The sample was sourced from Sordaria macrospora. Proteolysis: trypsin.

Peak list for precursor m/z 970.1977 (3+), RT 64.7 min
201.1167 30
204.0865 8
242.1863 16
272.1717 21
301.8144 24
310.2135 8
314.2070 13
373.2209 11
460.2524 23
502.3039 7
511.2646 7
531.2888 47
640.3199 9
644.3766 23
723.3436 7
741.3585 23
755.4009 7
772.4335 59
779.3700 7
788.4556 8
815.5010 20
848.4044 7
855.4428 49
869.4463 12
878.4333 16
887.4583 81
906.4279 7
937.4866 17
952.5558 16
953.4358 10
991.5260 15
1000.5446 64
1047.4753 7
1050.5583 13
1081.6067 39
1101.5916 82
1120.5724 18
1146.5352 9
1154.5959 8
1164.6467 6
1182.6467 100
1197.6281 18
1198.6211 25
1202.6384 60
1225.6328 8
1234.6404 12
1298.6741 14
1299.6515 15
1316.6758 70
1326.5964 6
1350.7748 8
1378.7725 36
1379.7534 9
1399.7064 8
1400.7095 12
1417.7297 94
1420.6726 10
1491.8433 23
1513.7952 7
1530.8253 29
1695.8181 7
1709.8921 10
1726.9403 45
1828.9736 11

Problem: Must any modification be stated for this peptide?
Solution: No.

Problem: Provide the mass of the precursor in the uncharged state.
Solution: 2907.571 Da, found by subtracting 1.00728 from the m/z and multiplying the difference by 3.

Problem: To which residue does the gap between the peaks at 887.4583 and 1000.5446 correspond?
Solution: Between the peaks lies a gap of 113.0863, matching leucine or isoleucine (L/I), for which the residue mass is 113.0841.

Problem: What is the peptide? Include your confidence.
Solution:
* SLIKPYIHETPVLTNTTLDQLASTPR [very strong, 99%]

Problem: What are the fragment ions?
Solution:
1182.6467: b10
1417.7297: y13
1101.5916: y10
887.4583: y8
1316.6758: y12
1000.5446: y9
1202.6384: y11
772.4335: y7
531.2888: y5
1726.9403: y16
1081.6067: b9
1378.7725: b12
1530.8253: y14
1491.8433: b13
460.2524: y4
741.3585: int PYIHET
644.3766: y6
272.1717: y2
815.5010: b7
952.5558: b8
242.1863: int IK
1299.6515: y12-NH3
1298.6741: y12-H2O
314.2070: b3
1400.7095: y13-NH3
869.4463: y8-H2O
373.2209: y3
1709.8921: y16-NH3
1225.6328: y22-NH3++
310.2135: int PVL
1399.7064: y13-H2O
1350.7748: a12
502.3039: int IKPY
755.4009: y7-NH3
511.2646: int PYIH
1513.7952: y14-NH3
1164.6467: b10-H2O